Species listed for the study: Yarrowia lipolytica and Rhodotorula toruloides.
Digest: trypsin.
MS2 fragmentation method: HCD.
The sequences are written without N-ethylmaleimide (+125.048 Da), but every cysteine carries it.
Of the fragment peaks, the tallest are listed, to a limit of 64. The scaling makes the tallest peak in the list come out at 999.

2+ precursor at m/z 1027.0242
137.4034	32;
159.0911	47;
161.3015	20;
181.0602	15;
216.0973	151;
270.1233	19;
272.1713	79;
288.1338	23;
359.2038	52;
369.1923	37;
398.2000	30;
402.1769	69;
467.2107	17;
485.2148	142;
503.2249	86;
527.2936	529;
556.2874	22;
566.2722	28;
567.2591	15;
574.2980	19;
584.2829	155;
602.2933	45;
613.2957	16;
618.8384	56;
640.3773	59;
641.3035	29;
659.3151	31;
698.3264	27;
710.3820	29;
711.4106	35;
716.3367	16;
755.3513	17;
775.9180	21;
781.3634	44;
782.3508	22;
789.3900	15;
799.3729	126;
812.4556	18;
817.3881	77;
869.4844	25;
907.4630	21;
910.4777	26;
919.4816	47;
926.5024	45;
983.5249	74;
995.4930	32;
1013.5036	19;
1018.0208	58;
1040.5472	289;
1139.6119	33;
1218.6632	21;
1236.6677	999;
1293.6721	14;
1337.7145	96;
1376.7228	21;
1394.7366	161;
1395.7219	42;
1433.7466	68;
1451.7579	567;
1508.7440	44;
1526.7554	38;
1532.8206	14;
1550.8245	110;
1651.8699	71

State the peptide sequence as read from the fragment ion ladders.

The precursor, m/z 1027.0242 with charge state 2+, has neutral mass 2052.034 Da.

y series from the C-terminal end, starting value H2O + H+ (19.018):
y2 272.1713: +253.1535 = possibly P + R (order not shown)
y3 359.2038: +87.0325 = S
y5 527.2936: +168.0898 = possibly A + P (order not shown)
y6 640.3773: +113.0837 = L/I
y7 711.4106: +71.0333 = A
y8 812.4556: +101.0450 = T
y9 869.4844: +57.0288 = G
y10 926.5024: +57.0180 = G
y11 983.5249: +57.0225 = G
y12 1040.5472: +57.0223 = G
y13 1139.6119: +99.0647 = V
y14 1236.6677: +97.0558 = P
y15 1337.7145: +101.0468 = T
y16 1394.7366: +57.0221 = G
y17 1451.7579: +57.0213 = G
y18 1550.8245: +99.0666 = V
y19 1651.8699: +101.0454 = T
Delta (MH+ - last y): 401.17 = a gap (residues unknown)

b series, N-terminal residue first, counted from a proton (1.007):
b2 216.0973: +215.0900 = possibly N + T, or Q + S (order not shown)
b3 402.1769: +186.0796 = W
b4 503.2249: +101.0480 = T
b5 602.2933: +99.0684 = V
b6 659.3151: +57.0218 = G
b7 716.3367: +57.0216 = G
b8 817.3881: +101.0514 = T
b10 1013.5036: +196.1155 = possibly P + V (order not shown)
b(n) 1526.7554: +513.2518 = a gap (residues unknown)

From these steps alone: [215.0900]WTVGGTPVGGGGTAL[168.0898]S[253.1535]. Leu and Ile weigh the same, so both are written L.

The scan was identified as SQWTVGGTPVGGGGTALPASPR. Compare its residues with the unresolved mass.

215.0900: SQ, 215.091 by calculation
168.0898: PA, 168.090 by calculation
253.1535: PR, 253.154 by calculation
Calculated mass 2052.039 Da; observed 2052.034 Da.

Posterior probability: 0.99
Annotated peaks: [(272.1713, "y(2)"), (359.2038, "y(3)"), (527.2936, "y(5)"), (640.3773, "y(6)"), (711.4106, "y(7)"), (812.4556, "y(8)"), (869.4844, "y(9)"), (926.5024, "y(10)"), (983.5249, "y(11)"), (1040.5472, "y(12)"), (1139.6119, "y(13)"), (1236.6677, "y(14)"), (618.8384, "y(14)^2"), (1337.7145, "y(15)"), (1394.7366, "y(16)"), (1451.7579, "y(17)"), (1550.8245, "y(18)"), (775.9180, "y(18)^2"), (1651.8699, "y(19)"), (919.4816, "y(20)^2"), (216.0973, "b(2)"), (402.1769, "b(3)"), (503.2249, "b(4)"), (602.2933, "b(5)"), (659.3151, "b(6)"), (716.3367, "b(7)"), (817.3881, "b(8)"), (1013.5036, "b(10)"), (1526.7554, "b(17)"), (1218.6632, "y(14)-H2O"), (1376.7228, "y(16)-H2O"), (1433.7466, "y(17)-H2O"), (1532.8206, "y(18)-H2O"), (910.4777, "y(20)-H2O^2"), (485.2148, "b(4)-H2O"), (584.2829, "b(5)-H2O"), (641.3035, "b(6)-H2O"), (698.3264, "b(7)-H2O"), (799.3729, "b(8)-H2O"), (995.4930, "b(10)-H2O"), (1508.7440, "b(17)-H2O"), (574.2980, "a(5)"), (789.3900, "a(8)"), (1018.0208, "prec-H2O^2"), (270.1233, "int WT-H2O"), (288.1338, "int WT"), (159.0911, "immonium W")]